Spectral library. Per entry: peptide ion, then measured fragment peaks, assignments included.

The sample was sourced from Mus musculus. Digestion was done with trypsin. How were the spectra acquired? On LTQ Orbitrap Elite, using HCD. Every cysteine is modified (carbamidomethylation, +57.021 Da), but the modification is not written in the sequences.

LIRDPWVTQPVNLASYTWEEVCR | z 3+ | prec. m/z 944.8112
120.081 : 27;
124.404 : 8;
129.102 : 44;
131.767 : 8;
136.076 : 18 = immonium Y;
159.092 : 19 = immonium W;
162.318 : 10;
169.134 : 17 = internal PV-CO;
175.119 : 22 = y1;
178.278 : 100;
178.298 : 48;
197.128 : 15 = internal PV;
200.139 : 13 = internal NL-CO;
202.241 : 10;
221.350 : 10;
226.119 : 15 = internal QP;
228.133 : 15 = internal NL;
230.113 : 23 = internal TQ;
308.630 : 11;
311.171 : 64 = internal PVN;
335.150 : 23 = y2;
424.253 : 23 = internal PVNL;
434.217 : 19 = y3;
563.262 : 18 = y4;
653.375 : 16 = b11++;
659.367 : 12;
692.299 : 17 = y5;
751.419 : 14;
766.930 : 16 = b13++;
781.436 : 19 = b6;
843.440 : 12;
878.386 : 59 = y6;
880.500 : 35 = b7;
936.428 : 14;
968.518 : 18;
979.438 : 41 = y7;
981.553 : 23 = b8;
1077.504 : 13;
1081.611 : 23 = a9;
1109.605 : 67 = b9;
1142.494 : 31 = y8;
1154.572 : 15;
1229.525 : 75 = y9;
1299.620 : 30;
1300.559 : 51 = y10;
1302.649 : 14;
1527.687 : 37 = y12;
1723.854 : 23;
1724.806 : 26
Match probability: 0.99

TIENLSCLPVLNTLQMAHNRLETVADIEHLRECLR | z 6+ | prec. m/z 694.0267
120.081 : 9;
129.102 : 10;
133.043 : 9 = immonium C(cam);
136.075 : 5;
159.091 : 9;
169.133 : 33;
175.119 : 5 = y1;
178.275 : 5;
178.294 : 11;
185.165 : 4;
187.144 : 36 = a2;
197.128 : 26 = b2-H2O;
199.181 : 6;
201.123 : 4;
215.139 : 11 = b2;
227.176 : 4;
228.134 : 5;
231.116 : 4;
244.093 : 8;
246.127 : 7;
248.070 : 5;
270.146 : 4;
310.213 : 7 = internal LPV;
311.172 : 5 = internal LNT-H2O;
320.668 : 4;
329.183 : 6 = internal LNT;
355.179 : 5;
357.176 : 5 = internal IEN;
391.724 : 4;
400.685 : 6;
424.256 : 5 = internal PVLN;
426.196 : 6;
458.227 : 8 = b4;
492.265 : 5 = y7++;
554.286 : 4 = b5-NH3;
571.310 : 15 = b5;
613.326 : 29 = y9++;
640.333 : 8 = b6-H2O;
641.327 : 4;
646.542 : 16;
646.742 : 18;
646.944 : 17;
647.144 : 14;
647.342 : 8;
676.851 : 4;
702.363 : 5;
702.617 : 5;
706.362 : 4 = y11++;
708.706 : 5 = y17+++;
709.359 : 7;
726.363 : 4;
726.619 : 5;
726.875 : 4;
727.368 : 4;
730.627 : 6;
730.874 : 11;
754.392 : 13 = y18+++;
758.895 : 18;
759.145 : 27;
759.397 : 20;
778.071 : 12 = y19+++;
782.436 : 8;
783.446 : 10;
783.913 : 10;
784.163 : 8;
784.429 : 7;
800.366 : 9 = b7-H2O;
801.359 : 8;
803.421 : 5;
803.671 : 15;
803.920 : 17;
806.413 : 4 = y13++;
806.922 : 5;
807.924 : 52;
808.176 : 100;
808.427 : 90;
818.374 : 8 = b7;
821.750 : 13 = y20+++;
822.084 : 22 = y20+++ M+1;
836.450 : 7;
836.697 : 5;
853.457 : 4;
854.480 : 4;
858.760 : 4;
864.437 : 31 = y21+++;
902.132 : 14 = y22+++;
905.470 : 4;
927.479 : 6 = y15++;
935.815 : 15 = y23+++;
968.153 : 5;
968.491 : 13;
973.829 : 26 = y24+++;
1002.524 : 5;
1005.854 : 8;
1011.526 : 35 = y25+++;
1039.539 : 7;
1040.551 : 7;
1044.548 : 8 = y26+++;
1076.899 : 12 = y27+++;
1160.652 : 4
Match probability: 0.99

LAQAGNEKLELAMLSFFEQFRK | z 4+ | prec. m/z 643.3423
120.080 : 70 = immonium F;
129.102 : 66 = y1-H2O;
130.086 : 14 = y1-NH3;
136.075 : 36;
143.117 : 16;
147.112 : 23 = y1;
157.133 : 75 = a2;
159.091 : 18;
173.128 : 10 = internal LS-CO;
175.118 : 18;
178.291 : 31;
183.148 : 12;
185.128 : 52 = b2;
185.164 : 13;
187.144 : 10;
199.180 : 17;
200.102 : 21 = internal AQ;
201.123 : 22 = internal LS;
215.138 : 13;
217.134 : 14 = y3-NH3++;
228.134 : 11;
242.149 : 10;
313.186 : 21 = b3;
372.179 : 13;
414.762 : 10;
427.730 : 10 = y6++;
428.229 : 10 = y6++ M+1;
471.245 : 10;
496.288 : 16;
501.181 : 12;
501.258 : 11 = y7++;
527.779 : 12 = b10++;
544.777 : 27 = y8++;
572.216 : 10;
578.339 : 13 = y4;
592.804 : 23 = y9-NH3++;
593.057 : 25;
593.306 : 31 = y9-NH3++ M+1;
593.988 : 46;
601.318 : 33 = y9++;
615.319 : 11;
625.322 : 28;
629.817 : 15;
634.328 : 10;
635.315 : 17;
637.004 : 27;
662.665 : 12;
666.835 : 26 = y10++;
667.345 : 16;
684.356 : 13;
685.351 : 10 = b13++;
700.355 : 16;
702.358 : 27 = y11++;
705.360 : 10;
706.370 : 12;
707.378 : 26 = y5;
708.372 : 12;
716.386 : 10;
723.702 : 22;
728.384 : 14;
729.708 : 42 = y18+++;
753.387 : 84 = y19+++;
756.392 : 10;
758.894 : 22 = y12++;
784.385 : 16;
784.729 : 10;
790.073 : 25;
790.404 : 100;
795.403 : 24 = b8-NH3;
796.075 : 33 = y20+++;
796.407 : 56 = y20+++ M+1;
808.415 : 11;
813.932 : 14;
814.433 : 21;
819.751 : 56 = y21+++;
823.410 : 16 = y13++;
823.917 : 18 = y13++ M+1;
826.913 : 14;
829.433 : 15;
839.419 : 12;
841.942 : 14;
842.449 : 18;
853.406 : 13;
854.444 : 48 = y6;
857.433 : 17;
879.956 : 13 = y14++;
880.463 : 17 = y14++ M+1;
890.475 : 14;
890.965 : 22;
899.954 : 10;
900.507 : 14;
926.482 : 12;
993.489 : 11;
1001.509 : 31 = y7;
1054.527 : 12 = b10;
1058.565 : 13;
1088.542 : 46 = y8;
1094.559 : 11;
1129.576 : 15 = y19++;
1201.626 : 21 = y9
Match probability: 0.99